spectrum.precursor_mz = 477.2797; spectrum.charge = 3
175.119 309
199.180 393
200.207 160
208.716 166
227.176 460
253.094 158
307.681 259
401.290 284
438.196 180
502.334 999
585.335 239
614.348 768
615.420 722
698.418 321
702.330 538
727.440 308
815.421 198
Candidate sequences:
1) KEVSEEILTILR (90%)
Modified residues: none
Elemental formula: C63H112N16O21
Calculated mass: 1428.8188 Da
Matched intensity: 60%
Bond coverage: 5 of 11
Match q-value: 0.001
Assignments:
175.119 → y1
199.180 → IL-CO internal
227.176 → IL internal
401.290 → y3
502.334 → y4
615.420 → y5
702.330 → b6
815.421 → b7

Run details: The sample under study is from Mus musculus. Digestion was done with trypsin. Fragmentation by HCD; spectra measured on Orbitrap Exploris 480.